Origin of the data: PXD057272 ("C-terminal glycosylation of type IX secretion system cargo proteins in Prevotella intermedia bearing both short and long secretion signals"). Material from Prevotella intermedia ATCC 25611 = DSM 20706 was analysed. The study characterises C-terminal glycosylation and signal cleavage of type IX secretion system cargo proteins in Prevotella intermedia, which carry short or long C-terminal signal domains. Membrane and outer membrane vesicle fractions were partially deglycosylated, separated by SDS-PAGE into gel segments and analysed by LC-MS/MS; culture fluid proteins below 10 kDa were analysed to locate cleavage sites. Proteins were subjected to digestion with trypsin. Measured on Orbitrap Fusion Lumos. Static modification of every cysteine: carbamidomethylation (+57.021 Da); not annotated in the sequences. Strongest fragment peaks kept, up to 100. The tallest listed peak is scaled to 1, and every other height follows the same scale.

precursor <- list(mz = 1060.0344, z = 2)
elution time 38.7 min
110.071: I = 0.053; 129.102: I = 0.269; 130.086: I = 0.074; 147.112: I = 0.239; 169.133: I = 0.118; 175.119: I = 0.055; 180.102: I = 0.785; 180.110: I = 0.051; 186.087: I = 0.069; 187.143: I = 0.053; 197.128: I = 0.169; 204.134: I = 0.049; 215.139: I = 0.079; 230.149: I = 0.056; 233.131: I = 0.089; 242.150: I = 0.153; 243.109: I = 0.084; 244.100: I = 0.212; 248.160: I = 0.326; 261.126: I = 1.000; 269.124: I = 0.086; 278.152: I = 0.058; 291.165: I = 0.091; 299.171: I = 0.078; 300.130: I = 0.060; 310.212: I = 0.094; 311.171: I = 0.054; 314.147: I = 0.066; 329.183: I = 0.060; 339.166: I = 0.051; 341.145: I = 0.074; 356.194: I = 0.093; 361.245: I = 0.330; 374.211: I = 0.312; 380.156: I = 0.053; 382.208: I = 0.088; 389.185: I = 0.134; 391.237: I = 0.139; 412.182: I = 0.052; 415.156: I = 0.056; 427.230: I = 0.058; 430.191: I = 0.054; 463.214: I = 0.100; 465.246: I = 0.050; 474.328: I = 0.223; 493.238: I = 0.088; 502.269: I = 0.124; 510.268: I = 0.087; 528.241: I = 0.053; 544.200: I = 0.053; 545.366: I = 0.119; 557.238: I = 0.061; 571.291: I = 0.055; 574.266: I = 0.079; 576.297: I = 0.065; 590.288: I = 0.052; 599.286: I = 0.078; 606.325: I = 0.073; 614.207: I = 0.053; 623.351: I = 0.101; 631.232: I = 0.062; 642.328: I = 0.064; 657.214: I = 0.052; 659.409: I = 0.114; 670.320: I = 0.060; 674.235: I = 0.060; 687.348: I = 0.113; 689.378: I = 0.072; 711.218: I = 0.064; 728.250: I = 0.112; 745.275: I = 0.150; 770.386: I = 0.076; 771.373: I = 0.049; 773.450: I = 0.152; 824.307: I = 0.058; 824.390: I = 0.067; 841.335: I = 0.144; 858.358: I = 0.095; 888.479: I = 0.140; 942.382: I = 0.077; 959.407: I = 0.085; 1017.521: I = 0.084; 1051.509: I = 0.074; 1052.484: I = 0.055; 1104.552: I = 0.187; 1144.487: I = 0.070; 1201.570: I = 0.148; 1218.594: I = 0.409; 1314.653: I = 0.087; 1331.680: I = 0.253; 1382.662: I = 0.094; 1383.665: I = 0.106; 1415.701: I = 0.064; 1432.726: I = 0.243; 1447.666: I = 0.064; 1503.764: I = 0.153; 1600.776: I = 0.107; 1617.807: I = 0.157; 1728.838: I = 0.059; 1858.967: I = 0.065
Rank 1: LM[Oxidation]LQNATINSEDNNAILTK, probability 99%
PTMs: oxidation on M2 | Calculated monoisotopic mass: 2118.0627 Da | Matched intensity: 61% | Bonds covered: 17 of 18 | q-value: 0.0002 | Measured neutral mass: 2118.054 Da
Fragment annotation: 261.13 [b2], 1218.59 [y11], 361.25 [y3], 248.16 [y2], 374.21 [b3], 129.10 [y1-H2O], 1331.68 [y12], 1432.73 [y13], 147.11 [y1], 474.33 [y4], 1104.55 [y10], 197.13 [b2-CH4SO], 1617.81 [y15], 242.15 [int LQ], 1503.76 [y14], 773.45 [y7], 1201.57 [y11-NH3], 888.48 [y8], 389.19 [int M[Oxidation]LQ], 502.27 [b4], 545.37 [y5], 659.41 [y6], 687.35 [b6], 1600.78 [y15-NH3], 623.35 [b6-CH4SO], 310.21 [b3-CH4SO], 356.19 [int LQN], 233.13 [a2], 1314.65 [y12-NH3], 1017.52 [y9], 243.11 [int QN], 215.14 [int TI], 299.17 [int NAI], 599.29 [b5-NH3], 770.39 [b7-H2O], 130.09 [y1-NH3], 186.09 [int NA], 314.15 [int QNA], 1415.70 [y13-NH3], 329.18 [int TIN], 300.13 [int NNA], 670.32 [b6-NH3], 1728.84 [y16-NH3], 427.23 [int LQNA], 415.16 [int DNNA], 230.15 [y2-H2O], 311.17 [int TIN-H2O], 187.14 [int TI-CO], 771.37 [b7-NH3]